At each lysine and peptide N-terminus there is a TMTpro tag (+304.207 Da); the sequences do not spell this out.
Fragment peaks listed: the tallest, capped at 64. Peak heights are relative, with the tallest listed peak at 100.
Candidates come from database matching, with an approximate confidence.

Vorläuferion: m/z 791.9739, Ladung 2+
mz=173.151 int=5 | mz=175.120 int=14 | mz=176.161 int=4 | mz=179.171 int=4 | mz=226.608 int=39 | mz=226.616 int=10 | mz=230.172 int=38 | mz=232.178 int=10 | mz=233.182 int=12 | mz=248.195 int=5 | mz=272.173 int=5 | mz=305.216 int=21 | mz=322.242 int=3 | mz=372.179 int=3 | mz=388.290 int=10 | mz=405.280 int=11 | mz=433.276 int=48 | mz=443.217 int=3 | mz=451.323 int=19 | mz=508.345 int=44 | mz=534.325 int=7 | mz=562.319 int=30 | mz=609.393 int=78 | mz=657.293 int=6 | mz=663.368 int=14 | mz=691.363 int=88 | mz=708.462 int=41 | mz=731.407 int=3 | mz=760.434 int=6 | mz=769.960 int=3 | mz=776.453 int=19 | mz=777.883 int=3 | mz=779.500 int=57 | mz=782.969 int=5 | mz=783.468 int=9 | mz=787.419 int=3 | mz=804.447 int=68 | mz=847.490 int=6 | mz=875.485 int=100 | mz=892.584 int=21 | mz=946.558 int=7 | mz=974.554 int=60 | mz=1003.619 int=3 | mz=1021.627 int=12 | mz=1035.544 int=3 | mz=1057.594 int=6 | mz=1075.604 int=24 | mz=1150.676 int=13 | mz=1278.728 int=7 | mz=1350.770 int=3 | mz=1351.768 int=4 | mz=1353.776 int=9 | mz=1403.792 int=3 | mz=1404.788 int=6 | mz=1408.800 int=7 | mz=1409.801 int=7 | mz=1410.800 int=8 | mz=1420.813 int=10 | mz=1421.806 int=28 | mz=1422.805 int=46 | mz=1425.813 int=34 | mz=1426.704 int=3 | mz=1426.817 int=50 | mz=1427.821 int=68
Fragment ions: 305.216 = whole tag; 372.179 = internal EEI; 405.280 = a1; 433.276 = b1; 443.217 = internal EEIA; 451.323 = y1; 508.345 = y2; 534.325 = a2; 562.319 = b2; 609.393 = y3; 663.368 = a3; 691.363 = b3; 708.462 = y4; 776.453 = a4; 779.500 = y5; 782.969 = precursor-H2O++; 787.419 = b4-NH3; 804.447 = b4; 847.490 = a5; 875.485 = b5; 892.584 = y6; 946.558 = a6; 974.554 = b6; 1003.619 = y7-H2O; 1021.627 = y7; 1057.594 = b7-H2O; 1075.604 = b7; 1150.676 = y8
Hits:
1) QEEIAVTGK - secure
Precursor mass error: +6.9 ppm
Intensity explained: 63%
Backbone bonds with an ion: 8 of 8
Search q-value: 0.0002
Protein match: Deubiquitinating protein VCPIP1 (Vcpip1, Q8CDG3)
Protein's organism: Mus musculus
Measured neutral mass: 1581.933 Da
Order not shown by the fragments: none

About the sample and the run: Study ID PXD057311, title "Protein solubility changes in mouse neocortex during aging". Species: Mus musculus. The proteins were cleaved with trypsin. Tandem mass spectra were obtained on Orbitrap Exploris 480 by means of HCD fragmentation.